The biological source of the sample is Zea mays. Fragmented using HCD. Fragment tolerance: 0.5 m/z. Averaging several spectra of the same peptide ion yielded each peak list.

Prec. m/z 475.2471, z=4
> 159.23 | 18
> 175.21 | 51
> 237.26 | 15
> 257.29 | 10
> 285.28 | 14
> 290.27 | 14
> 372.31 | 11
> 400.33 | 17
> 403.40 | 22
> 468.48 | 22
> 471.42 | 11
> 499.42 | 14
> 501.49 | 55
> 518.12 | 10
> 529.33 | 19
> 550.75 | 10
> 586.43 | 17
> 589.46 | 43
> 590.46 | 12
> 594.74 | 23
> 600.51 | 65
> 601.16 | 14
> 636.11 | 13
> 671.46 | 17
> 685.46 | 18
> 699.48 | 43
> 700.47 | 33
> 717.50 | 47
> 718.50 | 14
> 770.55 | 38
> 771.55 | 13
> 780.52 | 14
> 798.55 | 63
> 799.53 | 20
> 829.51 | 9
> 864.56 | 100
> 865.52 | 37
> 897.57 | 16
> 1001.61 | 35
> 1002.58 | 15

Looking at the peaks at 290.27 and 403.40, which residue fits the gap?
Taking the difference yields 113.13, in agreement with leucine or isoleucine (L/I), residue mass 113.08.

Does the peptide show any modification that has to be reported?
No, none.

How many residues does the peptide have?
Peptide length = 16 residues.

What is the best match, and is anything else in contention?
VGRGEEGLVHFQWLDR
Estimated confidence: confident

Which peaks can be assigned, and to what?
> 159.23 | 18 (imm. W)
> 175.21 | 51 (y1)
> 237.26 | 15 (none)
> 257.29 | 10 (none)
> 285.28 | 14 (a3)
> 290.27 | 14 (y2)
> 372.31 | 11 (none)
> 400.33 | 17 (none)
> 403.40 | 22 (y3)
> 468.48 | 22 (none)
> 471.42 | 11 (none)
> 499.42 | 14 (b5)
> 501.49 | 55 (y7²⁺)
> 518.12 | 10 (b10²⁺)
> 529.33 | 19 (none)
> 550.75 | 10 (y8²⁺)
> 586.43 | 17 (none)
> 589.46 | 43 (y4)
> 590.46 | 12 (y4+i)
> 594.74 | 23 (none)
> 600.51 | 65 (y15³⁺)
> 601.16 | 14 (none)
> 636.11 | 13 (y10²⁺)
> 671.46 | 17 (none)
> 685.46 | 18 (b7)
> 699.48 | 43 (y5-H2O)
> 700.47 | 33 (none)
> 717.50 | 47 (y5)
> 718.50 | 14 (y5+i)
> 770.55 | 38 (none)
> 771.55 | 13 (none)
> 780.52 | 14 (b8-H2O)
> 798.55 | 63 (b8)
> 799.53 | 20 (b8+i)
> 829.51 | 9 (none)
> 864.56 | 100 (y6)
> 865.52 | 37 (y6+i)
> 897.57 | 16 (b9)
> 1001.61 | 35 (y7)
> 1002.58 | 15 (y7+i)

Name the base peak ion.
m/z: 864.56 | Ion: y6 | Description: the last 6 residues (FQWLDR), charge 1+

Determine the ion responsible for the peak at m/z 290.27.
The peak at m/z 290.27 belongs to y2, i.e. the last 2 residues (DR), charge 1+.